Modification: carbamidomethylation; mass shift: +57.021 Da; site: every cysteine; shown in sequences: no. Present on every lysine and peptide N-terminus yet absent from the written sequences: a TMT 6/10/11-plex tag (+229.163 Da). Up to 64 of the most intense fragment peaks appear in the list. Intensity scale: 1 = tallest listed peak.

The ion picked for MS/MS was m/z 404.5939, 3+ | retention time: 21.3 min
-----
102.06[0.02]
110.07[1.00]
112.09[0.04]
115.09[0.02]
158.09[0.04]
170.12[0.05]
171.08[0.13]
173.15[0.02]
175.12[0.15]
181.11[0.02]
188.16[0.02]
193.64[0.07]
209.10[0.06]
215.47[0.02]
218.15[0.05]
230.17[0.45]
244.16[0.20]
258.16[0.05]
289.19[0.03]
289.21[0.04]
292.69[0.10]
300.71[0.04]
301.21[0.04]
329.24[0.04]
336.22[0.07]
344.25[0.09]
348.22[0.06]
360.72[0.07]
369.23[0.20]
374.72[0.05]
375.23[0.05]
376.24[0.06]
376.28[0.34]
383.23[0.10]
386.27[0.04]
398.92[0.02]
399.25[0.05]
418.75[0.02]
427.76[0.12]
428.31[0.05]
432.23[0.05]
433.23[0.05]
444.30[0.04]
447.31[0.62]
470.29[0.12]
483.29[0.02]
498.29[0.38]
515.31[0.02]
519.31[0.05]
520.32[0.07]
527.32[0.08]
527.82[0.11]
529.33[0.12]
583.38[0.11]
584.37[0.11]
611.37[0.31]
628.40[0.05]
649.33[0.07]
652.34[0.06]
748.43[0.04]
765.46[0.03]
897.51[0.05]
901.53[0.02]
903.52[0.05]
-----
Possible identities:
#1 RELRRPR, likely
Annotated peaks: y1 175.12 | y4 584.37 | y4²⁺ 292.69 | b1 386.27 | b1²⁺ 193.64 | b2 515.31 | b2²⁺ 258.16 | b3 628.40 | y1-NH3 158.09 | b2-NH3 498.29 | b3-NH3 611.37 | p-NH3³⁺ 398.92 | imm(E) 102.06 | imm(R-NH3) 112.09 | cleaved tag 230.17

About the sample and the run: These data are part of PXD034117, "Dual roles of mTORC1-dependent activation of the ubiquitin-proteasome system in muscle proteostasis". Sample organism: Mus musculus. The sample was digested using trypsin. Instrument used: Q Exactive HF.